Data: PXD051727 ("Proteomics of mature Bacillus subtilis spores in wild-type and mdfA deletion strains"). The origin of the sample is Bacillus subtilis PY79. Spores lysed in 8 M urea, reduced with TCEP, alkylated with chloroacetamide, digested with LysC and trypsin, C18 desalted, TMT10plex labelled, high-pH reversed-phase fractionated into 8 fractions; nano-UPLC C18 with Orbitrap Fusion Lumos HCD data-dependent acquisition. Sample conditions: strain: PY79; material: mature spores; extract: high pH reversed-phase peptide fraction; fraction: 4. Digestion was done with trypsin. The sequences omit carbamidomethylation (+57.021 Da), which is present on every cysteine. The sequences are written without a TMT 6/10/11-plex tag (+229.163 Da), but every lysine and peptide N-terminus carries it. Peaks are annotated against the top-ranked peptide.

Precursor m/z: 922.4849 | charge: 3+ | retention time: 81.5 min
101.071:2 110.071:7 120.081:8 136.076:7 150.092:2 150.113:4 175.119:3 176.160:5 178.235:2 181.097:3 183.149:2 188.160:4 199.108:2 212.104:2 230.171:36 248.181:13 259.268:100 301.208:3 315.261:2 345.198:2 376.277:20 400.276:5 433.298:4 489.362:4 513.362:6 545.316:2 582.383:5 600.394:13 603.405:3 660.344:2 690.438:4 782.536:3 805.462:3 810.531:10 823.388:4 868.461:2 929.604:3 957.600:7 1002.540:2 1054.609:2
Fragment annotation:
| m/z | ion |
|---|---|
| 120.081 | imm F |
| 230.171 | whole tag |
| 301.208 | b1 |
| 376.277 | y1 |
| 400.276 | b2 |
| 489.362 | y2 |
| 513.362 | b3 |
| 582.383 | b4-18 |
| 600.394 | b4 |
| 603.405 | y3 |
| 690.438 | y4 |
| 782.536 | a6 |
| 805.462 | y5 |
| 810.531 | b6 |
| 929.604 | a7 |
| 957.600 | b7 |
| 1002.540 | y7-64 |
Best match: AVLSPLFPTATEGGENM(ox)DSNLK - 0.99
Chemical formula: C115[13C]8H199N27[15N]2O40S; Monoisotopic mass: 2764.4359 Da; Precursor mass error: -1.1 ppm; Share of listed intensity explained: 43%; Cleavages seen: 11 of 21; From protein: Spore crust protein CgeA (cgeA, P42089); Residues: 15-36; Order taken from the database: P5-L6, P8-M17